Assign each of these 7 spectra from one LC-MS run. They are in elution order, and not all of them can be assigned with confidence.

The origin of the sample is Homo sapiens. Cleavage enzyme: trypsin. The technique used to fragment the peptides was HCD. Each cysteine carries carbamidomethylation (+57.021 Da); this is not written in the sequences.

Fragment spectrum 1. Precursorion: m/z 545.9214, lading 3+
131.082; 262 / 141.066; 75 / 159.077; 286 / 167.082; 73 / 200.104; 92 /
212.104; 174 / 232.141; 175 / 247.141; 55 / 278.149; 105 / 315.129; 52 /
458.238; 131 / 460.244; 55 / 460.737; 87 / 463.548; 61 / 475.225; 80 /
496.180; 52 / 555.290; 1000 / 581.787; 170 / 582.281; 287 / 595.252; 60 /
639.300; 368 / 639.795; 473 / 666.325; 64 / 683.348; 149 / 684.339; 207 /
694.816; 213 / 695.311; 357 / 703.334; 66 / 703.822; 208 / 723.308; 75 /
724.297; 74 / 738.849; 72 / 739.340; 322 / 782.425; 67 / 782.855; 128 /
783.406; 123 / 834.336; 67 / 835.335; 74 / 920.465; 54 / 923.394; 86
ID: ASAQDAGDHVQ(deam)PPEGR
Assignment confidence: 75%
Next best: ASAQ(deam)DAGDHVQPPEGR (confidence 5%); ASAQDAGDHVQPPEGR with an M+1 precursor (confidence 5%)
Peak assignments (top candidate):
555.290 y5
639.795 y12^2+
695.311 y13-NH3^2+
739.340 y14^2+
582.281 y11^2+
159.077 b2
131.082 a2
694.816 y13-H2O^2+
703.822 y13^2+
684.339 y6
232.141 y2
212.104 b3-H2O
458.238 y4
782.855 y15^2+
783.406 y7
278.149 y5^2+
200.104 AQ internal
460.737 y8^2+
141.066 b2-H2O
835.335 b9-H2O
666.325 y6-H2O
920.465 y8
315.129 AQD internal

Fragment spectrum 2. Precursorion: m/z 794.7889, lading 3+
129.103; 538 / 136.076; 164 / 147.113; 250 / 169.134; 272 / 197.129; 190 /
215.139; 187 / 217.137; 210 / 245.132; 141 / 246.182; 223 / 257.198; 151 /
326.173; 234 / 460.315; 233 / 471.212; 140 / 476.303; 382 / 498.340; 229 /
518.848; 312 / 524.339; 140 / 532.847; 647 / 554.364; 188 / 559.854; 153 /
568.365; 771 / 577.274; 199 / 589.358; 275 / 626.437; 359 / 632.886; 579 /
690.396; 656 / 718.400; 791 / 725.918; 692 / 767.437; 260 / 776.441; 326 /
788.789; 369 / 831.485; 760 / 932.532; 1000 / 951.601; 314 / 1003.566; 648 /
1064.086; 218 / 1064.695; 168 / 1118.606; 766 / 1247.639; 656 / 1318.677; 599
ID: KKLQKPVEIAEDATLEETLVK
Assignment confidence: 99%
Peak assignments:
932.532 y8
718.400 y6
568.365 b10^2+
1118.606 y10
831.485 y7
725.918 b13^2+
690.396 b12^2+
1247.639 y11
1003.566 y9
532.847 b9^2+
1318.677 y12
632.886 b11^2+
129.103 b2^2+
476.303 b8^2+
788.789 parent-H2O^3+
626.437 b5
776.441 b14^2+
951.601 b8
589.358 y5
169.134 PV-CO internal
767.437 b14-H2O^2+
147.113 y1
326.173 PVE internal
460.315 y4
498.340 b4
246.182 y2
197.129 PV internal
215.139 TL internal
559.854 b10-NH3^2+
257.198 b2
524.339 b9-NH3^2+

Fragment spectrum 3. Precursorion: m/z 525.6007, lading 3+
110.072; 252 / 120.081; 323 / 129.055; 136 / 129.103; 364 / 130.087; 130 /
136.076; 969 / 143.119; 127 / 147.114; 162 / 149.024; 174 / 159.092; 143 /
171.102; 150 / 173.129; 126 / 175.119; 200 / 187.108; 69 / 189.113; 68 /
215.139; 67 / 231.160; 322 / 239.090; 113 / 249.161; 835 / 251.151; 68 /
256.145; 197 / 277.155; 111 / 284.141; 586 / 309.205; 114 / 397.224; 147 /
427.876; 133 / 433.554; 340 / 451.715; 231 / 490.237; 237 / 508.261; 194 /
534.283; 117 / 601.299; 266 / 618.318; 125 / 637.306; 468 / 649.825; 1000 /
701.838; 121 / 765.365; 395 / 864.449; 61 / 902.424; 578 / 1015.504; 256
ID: LYPWIHQFSNNR
Assignment confidence: 99%
Peak assignments:
649.825 y10^2+
136.076 imm(Y)
249.161 a2
284.141 PW internal
902.424 y7
637.306 y5
765.365 y6
433.554 y10^3+
120.081 imm(F)
601.299 y9^2+
1015.504 y8
110.072 imm(H)
490.237 y4
451.715 y7^2+
175.119 y1
256.145 PW-CO internal
508.261 y8^2+
397.224 PWI internal
159.092 imm(W)
534.283 PWIH internal
277.155 b2
251.151 IH internal

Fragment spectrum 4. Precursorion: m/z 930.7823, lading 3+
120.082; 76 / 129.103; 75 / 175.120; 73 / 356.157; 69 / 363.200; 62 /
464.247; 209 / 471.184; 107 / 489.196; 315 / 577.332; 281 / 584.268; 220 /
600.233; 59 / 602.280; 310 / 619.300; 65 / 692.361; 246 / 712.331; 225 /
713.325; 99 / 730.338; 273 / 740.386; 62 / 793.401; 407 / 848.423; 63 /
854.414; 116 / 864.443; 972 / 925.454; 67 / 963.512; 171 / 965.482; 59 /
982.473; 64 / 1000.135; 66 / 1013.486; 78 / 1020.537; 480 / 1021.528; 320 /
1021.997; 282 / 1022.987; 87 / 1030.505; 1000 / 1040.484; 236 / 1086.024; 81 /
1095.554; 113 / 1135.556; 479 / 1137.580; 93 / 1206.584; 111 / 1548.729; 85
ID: SGTQDIQPGPLFNNNADGVATDITSTR with an M+1 precursor
Assignment confidence: 90%
Peak assignments:
1030.505 y20^2+
864.443 y8
1020.537 y10
1135.556 y11
793.401 y7
489.196 b5
602.280 b6
1021.997 y20-NH3^2+
577.332 y5
730.338 b7
692.361 y6
712.331 b7-H2O
584.268 b6-H2O
464.247 y4
963.512 y9
1206.584 y12
471.184 b5-H2O
1548.729 y15
1086.024 y21-NH3^2+
120.082 imm(F)
175.120 y1
356.157 b4-H2O
363.200 y3

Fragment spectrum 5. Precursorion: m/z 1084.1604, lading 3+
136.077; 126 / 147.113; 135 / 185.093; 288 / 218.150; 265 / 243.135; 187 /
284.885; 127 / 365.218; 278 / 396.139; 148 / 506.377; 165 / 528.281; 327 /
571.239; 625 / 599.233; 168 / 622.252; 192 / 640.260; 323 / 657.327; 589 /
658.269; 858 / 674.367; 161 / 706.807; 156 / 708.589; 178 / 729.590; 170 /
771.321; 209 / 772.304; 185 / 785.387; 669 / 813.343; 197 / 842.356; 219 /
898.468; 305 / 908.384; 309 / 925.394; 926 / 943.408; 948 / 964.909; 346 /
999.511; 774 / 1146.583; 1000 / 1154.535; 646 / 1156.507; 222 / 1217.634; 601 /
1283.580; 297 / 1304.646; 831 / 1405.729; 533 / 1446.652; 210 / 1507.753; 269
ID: TPEGDASPSTPEENETTTTSAFTIQEYFAK with an M+1 precursor
Assignment confidence: 80%
Next best: TPEGDASPSTPEEN(deam)ETTTTSAFTIQEYFAK (confidence 10%)
A deamidated peptide is hard to tell from a heavier isotope of the unmodified one.
Peak assignments (top candidate):
1146.583 y9
943.408 b10
925.394 b10-H2O
658.269 b7
1304.646 y11
999.511 y8
785.387 y6
571.239 b6
1217.634 y10
657.327 y5
528.281 y4
640.260 b7-H2O
898.468 y7
185.093 SP internal
365.218 y3
218.150 y2
842.356 b9
599.233 PEENE internal
147.113 y1
136.077 imm(Y)

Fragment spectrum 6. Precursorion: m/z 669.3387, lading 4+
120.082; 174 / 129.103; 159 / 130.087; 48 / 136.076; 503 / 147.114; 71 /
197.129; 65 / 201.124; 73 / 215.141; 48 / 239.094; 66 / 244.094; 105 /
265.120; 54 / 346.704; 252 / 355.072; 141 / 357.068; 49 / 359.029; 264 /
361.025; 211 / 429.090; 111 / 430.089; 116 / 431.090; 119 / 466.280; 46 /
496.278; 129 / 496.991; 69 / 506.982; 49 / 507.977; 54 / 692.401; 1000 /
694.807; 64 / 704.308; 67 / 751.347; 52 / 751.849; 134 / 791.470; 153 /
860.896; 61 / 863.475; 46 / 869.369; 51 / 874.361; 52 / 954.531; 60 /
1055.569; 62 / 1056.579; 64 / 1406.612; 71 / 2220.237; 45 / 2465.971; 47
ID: NEDEDSPNKLYTLVTYVPVTTFK with an M+1 precursor
Assignment confidence: 85%
Peak assignments:
692.401 y6
136.076 imm(Y)
346.704 y6^2+
120.082 imm(F)
129.103 y1-H2O
791.470 y7
751.849 b13-H2O^2+ isotope
496.278 y4
244.094 b2
201.124 VT internal
1406.612 b12
147.114 y1
197.129 VP internal
694.807 b12-H2O^2+
954.531 y8
265.120 YT internal
751.347 b13-H2O^2+
215.141 TL internal
130.087 y1-NH3

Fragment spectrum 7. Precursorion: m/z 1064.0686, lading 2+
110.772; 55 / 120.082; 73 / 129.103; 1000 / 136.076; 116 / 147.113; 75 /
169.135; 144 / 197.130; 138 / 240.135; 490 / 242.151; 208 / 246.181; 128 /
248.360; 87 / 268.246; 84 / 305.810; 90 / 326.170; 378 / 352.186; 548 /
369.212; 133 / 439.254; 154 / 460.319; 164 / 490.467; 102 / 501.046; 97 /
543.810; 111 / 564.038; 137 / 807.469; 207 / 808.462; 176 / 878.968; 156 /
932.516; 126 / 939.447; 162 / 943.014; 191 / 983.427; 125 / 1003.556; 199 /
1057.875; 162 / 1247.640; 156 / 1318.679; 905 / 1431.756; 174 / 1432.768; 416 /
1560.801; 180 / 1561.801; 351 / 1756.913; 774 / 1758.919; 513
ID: LQKPVEIAEDATLEETLVK with an M+1 precursor
Assignment confidence: 80%
Next best: LQ(deam)KPVEIAEDATLEETLVK (confidence 5%)
A deamidated peptide is hard to tell from a heavier isotope of the unmodified one.
Peak assignments (top candidate):
129.103 y1-H2O
1318.679 y12
1756.913 y16
1432.768 y13 isotope
326.170 PVE internal
1561.801 y14 isotope
242.151 b2
1003.556 y9
943.014 y17^2+
1560.801 y14
1431.756 y13
460.319 y4
1247.640 y11
878.968 y16^2+
439.254 PVEI internal
246.181 y2
932.516 y8
147.113 y1